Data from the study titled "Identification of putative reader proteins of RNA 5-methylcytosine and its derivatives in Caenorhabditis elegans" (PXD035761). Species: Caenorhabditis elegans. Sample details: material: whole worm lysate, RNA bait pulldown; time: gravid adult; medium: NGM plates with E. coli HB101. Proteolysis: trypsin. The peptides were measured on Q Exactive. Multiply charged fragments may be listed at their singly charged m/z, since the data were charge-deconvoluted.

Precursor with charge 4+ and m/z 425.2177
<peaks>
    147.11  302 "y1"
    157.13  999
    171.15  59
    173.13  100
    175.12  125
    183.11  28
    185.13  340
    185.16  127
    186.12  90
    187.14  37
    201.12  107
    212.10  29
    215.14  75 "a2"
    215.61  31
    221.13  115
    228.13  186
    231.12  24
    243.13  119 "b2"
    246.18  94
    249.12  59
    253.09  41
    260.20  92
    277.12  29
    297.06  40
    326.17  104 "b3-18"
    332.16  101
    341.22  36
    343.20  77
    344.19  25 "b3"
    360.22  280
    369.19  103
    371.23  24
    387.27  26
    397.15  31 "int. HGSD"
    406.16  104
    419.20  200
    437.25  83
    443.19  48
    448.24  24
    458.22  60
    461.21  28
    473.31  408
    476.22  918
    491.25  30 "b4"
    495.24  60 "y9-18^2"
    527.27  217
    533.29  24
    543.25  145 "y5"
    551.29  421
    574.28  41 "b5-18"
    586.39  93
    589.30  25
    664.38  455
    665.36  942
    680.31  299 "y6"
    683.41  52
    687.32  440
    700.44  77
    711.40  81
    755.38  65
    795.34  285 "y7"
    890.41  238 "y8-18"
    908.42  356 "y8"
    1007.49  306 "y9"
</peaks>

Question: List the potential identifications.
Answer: IETFTVVLDHHGSDK
Confidence: 0.99

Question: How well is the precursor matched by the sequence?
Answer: Using the theoretical m/z of 425.2178, one obtains an error of -0.2 ppm.

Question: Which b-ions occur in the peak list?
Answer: b2, b3 and b4.

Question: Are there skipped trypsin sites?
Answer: Count: 0.

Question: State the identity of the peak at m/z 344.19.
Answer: The annotation at m/z 344.19 is b3, which stands for the first 3 residues (IET), charge 1+.